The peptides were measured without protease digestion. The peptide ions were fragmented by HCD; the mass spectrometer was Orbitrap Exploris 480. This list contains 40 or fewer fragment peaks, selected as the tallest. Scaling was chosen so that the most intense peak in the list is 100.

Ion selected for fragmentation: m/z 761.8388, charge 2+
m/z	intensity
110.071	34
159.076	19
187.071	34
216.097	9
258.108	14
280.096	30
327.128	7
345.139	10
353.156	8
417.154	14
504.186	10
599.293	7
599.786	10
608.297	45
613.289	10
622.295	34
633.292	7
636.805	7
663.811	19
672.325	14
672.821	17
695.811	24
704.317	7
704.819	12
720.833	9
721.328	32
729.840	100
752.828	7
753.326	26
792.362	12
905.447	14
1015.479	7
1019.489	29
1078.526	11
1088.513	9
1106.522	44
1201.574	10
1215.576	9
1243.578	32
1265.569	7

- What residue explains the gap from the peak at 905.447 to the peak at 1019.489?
  They sit 114.042 apart, and that matches asparagine (N) (residue mass 114.043).

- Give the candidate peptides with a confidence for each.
  DAASYQRLNSHM(ox)N, almost certain

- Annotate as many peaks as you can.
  {"imm(H)": 110.071, "a2": 159.076, "b2": 187.071, "y2-CH4SO": 216.097, "b3": 258.108, "y2": 280.096, "b4-H2O": 327.128, "b4": 345.139, "y3-CH4SO": 353.156, "y3": 417.154, "y4": 504.186, "b11-H2O++": 613.289, "b11++": 622.295, "y10++": 633.292, "b12++": 695.811, "precursor-CH4SO++": 729.840, "precursor-H2O++": 752.828, "precursor-NH3++": 753.326, "b7": 792.362, "b8": 905.447, "y8": 1015.479, "b9": 1019.489, "a10": 1078.526, "b10-H2O": 1088.513, "b10": 1106.522, "y10-CH4SO": 1201.574, "b11": 1243.578, "y10": 1265.569}

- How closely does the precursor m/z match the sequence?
  From the calculated m/z, 761.8388, an error of 0.0 ppm follows.

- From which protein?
  Glucose-6-phosphate 1-dehydrogenase (G6PD, P11413, Homo sapiens), residues 114 to 126.

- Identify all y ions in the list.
  y2, y3, y4, y8 and y10.

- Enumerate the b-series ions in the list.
  b2, b3, b4, b7, b8, b9, b10, b11 and b12.